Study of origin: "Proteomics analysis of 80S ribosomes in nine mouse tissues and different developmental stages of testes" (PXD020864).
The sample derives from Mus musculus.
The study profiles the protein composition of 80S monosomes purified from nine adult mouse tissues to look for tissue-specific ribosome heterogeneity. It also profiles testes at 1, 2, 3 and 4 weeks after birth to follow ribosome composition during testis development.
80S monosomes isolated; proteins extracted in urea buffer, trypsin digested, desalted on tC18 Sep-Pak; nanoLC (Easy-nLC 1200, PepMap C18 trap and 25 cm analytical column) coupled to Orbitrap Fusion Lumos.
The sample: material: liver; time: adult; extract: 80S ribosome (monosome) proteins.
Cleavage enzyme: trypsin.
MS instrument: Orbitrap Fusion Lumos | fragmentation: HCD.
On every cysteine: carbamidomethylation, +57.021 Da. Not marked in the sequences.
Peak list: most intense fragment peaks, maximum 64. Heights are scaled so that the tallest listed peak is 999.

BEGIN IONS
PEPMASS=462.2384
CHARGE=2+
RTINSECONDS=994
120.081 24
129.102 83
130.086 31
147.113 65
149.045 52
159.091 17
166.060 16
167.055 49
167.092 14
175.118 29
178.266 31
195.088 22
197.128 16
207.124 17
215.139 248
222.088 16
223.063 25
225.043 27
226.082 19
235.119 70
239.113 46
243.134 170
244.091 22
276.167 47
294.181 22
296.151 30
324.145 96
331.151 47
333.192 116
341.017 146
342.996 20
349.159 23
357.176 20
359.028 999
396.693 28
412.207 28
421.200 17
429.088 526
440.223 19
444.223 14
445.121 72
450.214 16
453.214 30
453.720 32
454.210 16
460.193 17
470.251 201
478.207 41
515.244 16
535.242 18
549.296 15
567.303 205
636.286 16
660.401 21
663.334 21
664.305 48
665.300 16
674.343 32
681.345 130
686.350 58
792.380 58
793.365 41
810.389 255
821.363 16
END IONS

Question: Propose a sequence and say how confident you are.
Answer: IENPHWK [99%]

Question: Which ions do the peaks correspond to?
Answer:
* 147.113 = y1
* 333.192 = y2
* 470.251 = y3
* 567.303 = y4
* 681.345 = y5
* 810.389 = y6
* 243.134 = b2
* 357.176 = b3
* 296.151 = b5(2+)
* 129.102 = y1-H2O
* 130.086 = y1-NH3
* 549.296 = y4-H2O
* 792.380 = y6-H2O
* 793.365 = y6-NH3
* 396.693 = y6-H2O(2+)
* 215.139 = a2
* 349.159 = NPH internal
* 421.200 = PHW internal
* 478.207 = ENPH internal
* 535.242 = NPHW internal
* 159.091 = W immonium

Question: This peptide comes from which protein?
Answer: Asialoglycoprotein receptor 2 (Asgr2, P24721), residues 35 to 41.

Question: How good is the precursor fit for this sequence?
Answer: Calculated m/z 462.2403 implies an error of -4.2 ppm.

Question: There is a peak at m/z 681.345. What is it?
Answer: The ion observed at m/z 681.345 is y5. It represents the last 5 residues (NPHWK), charge 1+.

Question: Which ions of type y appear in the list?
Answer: y1, y2, y3, y4, y5 and y6.